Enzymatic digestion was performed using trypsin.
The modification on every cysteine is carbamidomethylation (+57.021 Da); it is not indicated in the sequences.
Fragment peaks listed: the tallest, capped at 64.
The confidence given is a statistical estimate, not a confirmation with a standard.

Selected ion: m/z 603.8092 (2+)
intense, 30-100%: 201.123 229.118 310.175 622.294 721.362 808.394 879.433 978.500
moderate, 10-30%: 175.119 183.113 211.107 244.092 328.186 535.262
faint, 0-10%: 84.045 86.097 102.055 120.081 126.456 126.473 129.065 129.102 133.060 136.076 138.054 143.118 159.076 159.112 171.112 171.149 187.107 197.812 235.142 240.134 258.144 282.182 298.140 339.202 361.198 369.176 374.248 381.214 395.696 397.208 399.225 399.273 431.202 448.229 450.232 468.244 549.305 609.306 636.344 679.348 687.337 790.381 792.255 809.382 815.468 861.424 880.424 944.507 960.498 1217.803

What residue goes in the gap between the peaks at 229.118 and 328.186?
Gap 99.068: valine (V), residue mass 99.068.

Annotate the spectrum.
175.119 [y1 +R]; 361.198 [y2 +W]; 448.229 [y3 +S]; 535.262 [y4 +S]; 622.294 [y5 +S]; 721.362 [y6 +V]; 808.394 [y7 +S]; 879.433 [y8 +A]; 978.500 [y9 +V]; 229.118 [b2 +EV]; 328.186 [b3 +V]; 399.225 [b4 +A]; 431.202 [y3-17]; 790.381 [y7-18]; 395.696 [y7-18(2+)]; 861.424 [y8-18]; 960.498 [y9-18]; 211.107 [b2-18]; 310.175 [b3-18]; 381.214 [b4-18]; 468.244 [b5-18]; 102.055 [a1]; 201.123 [a2]; 143.118 [internal VA-28]; 159.076 [internal AS]; 159.112 [internal SV-28]; 171.112 [internal VA]; 187.107 [internal SV]; 240.134 [internal VAS-18]; 258.144 [internal VAS]; 84.045 [immonium E-18]

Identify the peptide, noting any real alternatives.
EVVASVSSSWR [firm, 99%]

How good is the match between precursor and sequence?
Calculation gives m/z 603.8093, hence an error of -0.2 ppm.

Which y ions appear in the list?
y1, y2, y3, y4, y5, y6, y7, y8 and y9.

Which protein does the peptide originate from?
DUF4440 domain-containing protein (SMACR_07240, A0A8S8ZS55), residues 143 to 153.

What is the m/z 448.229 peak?
The m/z 448.229 peak is y3, meaning the last 3 residues (SWR), charge 1+.